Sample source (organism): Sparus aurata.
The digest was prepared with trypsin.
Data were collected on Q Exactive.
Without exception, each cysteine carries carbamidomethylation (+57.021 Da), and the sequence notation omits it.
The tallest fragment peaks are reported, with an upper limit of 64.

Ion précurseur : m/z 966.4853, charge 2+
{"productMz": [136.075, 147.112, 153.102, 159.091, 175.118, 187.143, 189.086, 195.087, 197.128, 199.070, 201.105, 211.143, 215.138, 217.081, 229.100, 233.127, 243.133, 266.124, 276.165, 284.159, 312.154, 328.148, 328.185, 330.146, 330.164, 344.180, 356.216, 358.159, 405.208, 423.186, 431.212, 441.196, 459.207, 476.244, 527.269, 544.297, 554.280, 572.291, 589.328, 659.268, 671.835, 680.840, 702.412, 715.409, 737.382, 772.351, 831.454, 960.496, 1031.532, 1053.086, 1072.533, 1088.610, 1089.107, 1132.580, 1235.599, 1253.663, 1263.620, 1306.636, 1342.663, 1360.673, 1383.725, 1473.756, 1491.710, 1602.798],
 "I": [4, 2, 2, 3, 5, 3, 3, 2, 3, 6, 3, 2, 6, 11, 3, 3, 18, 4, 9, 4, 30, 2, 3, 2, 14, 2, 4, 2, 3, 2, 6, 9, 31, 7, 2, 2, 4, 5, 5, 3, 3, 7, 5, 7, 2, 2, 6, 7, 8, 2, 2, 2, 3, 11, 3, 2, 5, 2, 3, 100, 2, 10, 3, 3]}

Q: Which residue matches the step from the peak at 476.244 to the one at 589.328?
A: Observed 113.084, residue mass 113.084, matched to leucine or isoleucine (L/I).

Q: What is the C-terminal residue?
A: Residue: arginine (R).

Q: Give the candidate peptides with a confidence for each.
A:
1. DTLELPMTAEELLAETR, 99%

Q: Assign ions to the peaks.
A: 175.118 is y1; 187.143 is internal TL-CO; 189.086 is a2; 197.128 is internal TL-H2O; 199.070 is b2-H2O; 201.105 is internal PM-CO; 211.143 is internal LP; 215.138 is internal TL; 217.081 is b2; 229.100 is internal PM; 243.133 is internal LE; 276.165 is y2; 312.154 is b3-H2O; 330.146 is internal PMT; 330.164 is b3; 344.180 is internal TLE; 356.216 is internal LEL; 405.208 is y3; 431.212 is a4; 441.196 is b4-H2O; 459.207 is b4; 476.244 is y4; 544.297 is a5; 554.280 is b5-H2O; 572.291 is b5; 589.328 is y5; 659.268 is internal PMTAEE; 671.835 is y12-H2O++; 680.840 is y12++; 702.412 is y6; 737.382 is y13++; 831.454 is y7; 960.496 is y8; 1031.532 is y9; 1132.580 is y10; 1263.620 is y11; 1342.663 is y12-H2O; 1360.673 is y12; 1473.756 is y13; 1602.798 is y14

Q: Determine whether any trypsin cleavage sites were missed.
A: No, none.

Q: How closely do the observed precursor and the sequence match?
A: The m/z calculates to 966.4852, so the error is +0.1 ppm.

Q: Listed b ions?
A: b2, b3, b4 and b5.